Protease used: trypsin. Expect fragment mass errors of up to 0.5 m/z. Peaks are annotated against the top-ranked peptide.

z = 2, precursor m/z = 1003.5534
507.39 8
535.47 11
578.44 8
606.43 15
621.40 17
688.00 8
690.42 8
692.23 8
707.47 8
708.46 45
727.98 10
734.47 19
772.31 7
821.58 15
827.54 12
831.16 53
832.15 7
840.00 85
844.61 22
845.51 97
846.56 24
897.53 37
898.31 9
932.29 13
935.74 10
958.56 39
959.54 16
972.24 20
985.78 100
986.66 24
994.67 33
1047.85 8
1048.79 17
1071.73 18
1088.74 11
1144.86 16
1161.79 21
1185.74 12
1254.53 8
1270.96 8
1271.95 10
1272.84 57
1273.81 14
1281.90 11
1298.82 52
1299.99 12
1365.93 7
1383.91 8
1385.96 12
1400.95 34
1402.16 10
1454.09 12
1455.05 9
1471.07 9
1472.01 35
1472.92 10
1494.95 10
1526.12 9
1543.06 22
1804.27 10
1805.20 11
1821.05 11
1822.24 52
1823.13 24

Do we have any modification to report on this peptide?
Modified: yes (a heavy SILAC label on K4, a heavy SILAC label on K15 and a heavy SILAC label on R18).

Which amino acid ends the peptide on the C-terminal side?
That is arginine (R).

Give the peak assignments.
b(5) 535.47, a(6) 578.44, b(6) 606.43, y(5) 621.40, y(6)-H2O 690.42, y(12)-H2O(2+) 692.23, y(6) 708.46, b(7) 734.47, y(14)(2+) 772.31, b(8) 821.58, y(7)-H2O 827.54, y(15)(2+) 840.00, y(7) 845.51, y(7) iso1 846.56, y(16)(2+) 897.53, b(9) 935.74, y(8) 958.56, y(8) iso1 959.54, parent-H2O(2+) 994.67, b(10) 1048.79, y(9) 1071.73, b(11)-NH3 1144.86, b(11) 1161.79, y(10) 1185.74, y(11) 1272.84, y(11) iso1 1273.81, b(12)-NH3 1281.90, b(12) 1298.82, b(12) iso1 1299.99, y(12)-NH3 1383.91, b(13) 1385.96, y(12) 1400.95, y(13) 1472.01, y(13) iso1 1472.92, y(14) 1543.06, b(17) 1822.24, b(17) iso1 1823.13

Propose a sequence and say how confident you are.
LVDK[+8.0142]AAQSNLIHSNK[+8.0142]ADR[+10.0083], 0.99